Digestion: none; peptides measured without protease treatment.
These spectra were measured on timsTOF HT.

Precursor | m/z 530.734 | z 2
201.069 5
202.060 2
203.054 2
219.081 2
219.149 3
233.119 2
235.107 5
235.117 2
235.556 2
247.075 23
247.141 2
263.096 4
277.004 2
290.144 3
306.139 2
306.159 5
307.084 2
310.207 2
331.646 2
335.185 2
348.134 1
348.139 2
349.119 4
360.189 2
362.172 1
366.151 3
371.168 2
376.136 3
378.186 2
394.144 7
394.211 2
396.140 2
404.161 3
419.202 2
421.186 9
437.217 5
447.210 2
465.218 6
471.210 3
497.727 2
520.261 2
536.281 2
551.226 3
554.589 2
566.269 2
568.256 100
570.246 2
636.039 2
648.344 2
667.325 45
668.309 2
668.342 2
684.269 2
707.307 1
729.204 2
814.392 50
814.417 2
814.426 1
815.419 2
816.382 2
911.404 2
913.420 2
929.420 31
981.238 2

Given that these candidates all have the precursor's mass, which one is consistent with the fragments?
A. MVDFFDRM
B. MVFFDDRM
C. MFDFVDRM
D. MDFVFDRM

The answer is D, MDFVFDRM. The b and y ions that match come to 6 for A, 6 for B, 8 for C and 10 for D.

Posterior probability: 99%
Fragment annotation: 306.159 [y2], 421.186 [y3], 568.256 [y4], 667.325 [y5], 814.392 [y6], 929.420 [y7], 465.218 [y7^2], 247.075 [b2], 394.144 [b3], 911.404 [b7], 404.161 [y3-17], 551.226 [y4-17], 376.136 [b3-18], 219.081 [a2], 366.151 [a3], 362.172 [internal DFV], 394.211 [internal FVF], 419.202 [internal FDR]